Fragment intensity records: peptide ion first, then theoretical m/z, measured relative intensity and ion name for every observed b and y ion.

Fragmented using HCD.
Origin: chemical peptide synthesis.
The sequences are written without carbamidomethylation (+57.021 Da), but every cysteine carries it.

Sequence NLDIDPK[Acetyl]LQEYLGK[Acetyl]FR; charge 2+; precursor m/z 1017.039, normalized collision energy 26
175.119 8 y1
228.134 77 b2
322.187 20 y2
343.161 64 b3
456.245 17 b4
492.293 7 y3
549.314 36 y4
571.272 26 b5
662.398 16 y5
683.380 2 y10^2
731.906 100 y11^2
789.420 8 y12^2
825.462 20 y6
838.430 9 b7
845.962 2 y13^2
903.475 1 y14^2
951.515 9 b8
954.504 23 y7
1079.573 4 b9
1082.563 42 y8
1195.647 25 y9
1208.616 4 b10
1365.753 5 y10
1371.679 2 b11
1462.805 79 y11
1484.763 2 b12
1577.832 34 y12
1690.916 4 y13
1805.943 3 y14

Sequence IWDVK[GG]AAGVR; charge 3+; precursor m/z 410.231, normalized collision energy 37
175.119 32 y1
274.187 5 y2
300.171 12 b2
331.209 28 y3
358.214 4 y6^2
402.246 54 y4
415.198 16 b3
473.283 100 y5
715.421 21 y6
814.489 9 y7
929.516 16 y8

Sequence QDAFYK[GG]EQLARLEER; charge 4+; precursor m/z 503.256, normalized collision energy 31
175.119 10 y1
244.093 7 b2
304.162 11 y2
315.130 4 b3
387.217 18 y6^2
443.759 34 y7^2
462.588 12 y10^3
507.788 44 y8^2
516.943 20 y11^3
565.965 8 y12^3
572.309 100 y9^2
625.262 4 b5
693.378 29 y10^2
774.910 20 y11^2
848.444 4 y12^2

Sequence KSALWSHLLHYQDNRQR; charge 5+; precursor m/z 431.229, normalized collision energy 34
175.119 39 y1
287.164 100 y4^2
303.178 7 y2
344.678 3 y5^2
372.848 9 y8^3
400.255 4 b4
408.707 16 y6^2
448.237 3 y10^3
490.239 41 y7^2
493.924 32 y11^3
522.934 22 y12^3
558.768 32 y8^2
573.322 8 y4
584.961 14 y13^3
615.310 61 y9^2
622.655 4 y14^3
646.334 3 y15^3
671.852 65 y10^2
673.367 5 b6
740.382 15 y11^2
783.898 24 y12^2
876.938 3 y13^2